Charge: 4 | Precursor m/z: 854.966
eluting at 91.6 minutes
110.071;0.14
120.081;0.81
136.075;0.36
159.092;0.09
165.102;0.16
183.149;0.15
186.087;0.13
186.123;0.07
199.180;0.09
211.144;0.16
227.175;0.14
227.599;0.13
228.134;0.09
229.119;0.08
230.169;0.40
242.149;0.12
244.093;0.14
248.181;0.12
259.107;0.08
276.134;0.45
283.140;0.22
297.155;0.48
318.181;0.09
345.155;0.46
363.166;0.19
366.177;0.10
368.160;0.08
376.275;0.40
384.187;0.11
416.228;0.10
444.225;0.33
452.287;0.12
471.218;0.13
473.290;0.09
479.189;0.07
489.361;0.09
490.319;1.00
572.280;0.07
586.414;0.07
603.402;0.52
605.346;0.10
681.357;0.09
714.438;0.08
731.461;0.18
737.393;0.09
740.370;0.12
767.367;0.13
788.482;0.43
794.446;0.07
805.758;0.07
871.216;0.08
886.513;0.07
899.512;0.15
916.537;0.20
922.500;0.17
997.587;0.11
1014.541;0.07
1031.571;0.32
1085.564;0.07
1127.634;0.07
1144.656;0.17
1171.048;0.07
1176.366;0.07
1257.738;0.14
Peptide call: FQSVPAQPGQTSPLLQYFGILLDQGQLNK[TMT6plex] (prob. 90%)
Calculated mass: 3415.8343 Da | Cleavages seen: 11 of 28 | Residues whose order the peaks leave open: F1-Q2, V4-I20
Assignments: 120.081 -> F immonium, 136.075 -> Y immonium, 183.149 -> internal-PL-CO, 186.087 -> internal-GQ, 199.180 -> internal-LL-CO, 211.144 -> internal-PL, 227.175 -> internal-LL, 228.134 -> internal-LN, 229.119 -> internal-LD, 230.169 -> intact tag, 242.149 -> internal-LQ, 244.093 -> internal-DQ, 259.107 -> b2-NH3, 276.134 -> b2, 283.140 -> internal-QPG, 297.155 -> internal-PAQ, 318.181 -> internal-FGI, 345.155 -> b3-H2O, 363.166 -> b3, 368.160 -> internal-YFG, 376.275 -> y1, 384.187 -> internal-PGQT, 444.225 -> b4-H2O, 452.287 -> internal-PLLQ, 471.218 -> internal-PGQTS, 473.290 -> y2-NH3, 490.319 -> y2, 603.402 -> y3, 731.461 -> y4, 740.370 -> b7-H2O, 788.482 -> y5, 899.512 -> y6-NH3, 916.537 -> y6, 1014.541 -> y7-NH3, 1031.571 -> y7, 1127.634 -> y8-NH3, 1144.656 -> y8, 1257.738 -> y9

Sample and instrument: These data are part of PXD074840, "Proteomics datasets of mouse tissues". Species: Mus musculus. Recorded for this sample: strain: C57BL/6N; sex: male and female mixed in TMT set. Protease: trypsin. Fragment spectra were generated by HCD and measured on Orbitrap Exploris 240.